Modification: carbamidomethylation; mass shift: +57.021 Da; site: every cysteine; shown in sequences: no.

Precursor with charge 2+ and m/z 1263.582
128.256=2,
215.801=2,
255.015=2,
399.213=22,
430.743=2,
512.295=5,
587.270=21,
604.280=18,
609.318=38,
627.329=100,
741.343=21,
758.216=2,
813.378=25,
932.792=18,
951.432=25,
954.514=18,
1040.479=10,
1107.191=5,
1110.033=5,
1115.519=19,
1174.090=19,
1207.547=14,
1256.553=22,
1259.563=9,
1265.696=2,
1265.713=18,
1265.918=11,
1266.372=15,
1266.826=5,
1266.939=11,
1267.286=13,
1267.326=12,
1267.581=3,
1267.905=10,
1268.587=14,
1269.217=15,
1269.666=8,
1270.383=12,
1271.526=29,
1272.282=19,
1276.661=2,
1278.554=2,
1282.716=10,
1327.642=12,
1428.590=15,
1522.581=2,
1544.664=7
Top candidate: IPSITDPNFINNCLDAHNEWR, very likely, 90%
Mods: only the fixed ones
Intensity explained: 31%
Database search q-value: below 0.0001
Observed mass: 2525.149 Da
Residues whose order the peaks leave open: I1-T5, P7-I10, N11-C13, L14-A16, N18-R21
Peak assignments: 604.280 [y4], 741.343 [y5 +H], 1040.479 [y8 +LDA], 1428.590 [y11 +NNC], 512.295 [b5], 627.329 [b6 +D], 609.318 [b6-H2O]

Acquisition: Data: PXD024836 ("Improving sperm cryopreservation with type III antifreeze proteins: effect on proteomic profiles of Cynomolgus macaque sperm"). Experimental condition: organism: Macaca fascicularis; material: sperm. Cleavage enzyme: trypsin. Analysis was carried out on timsTOF Pro.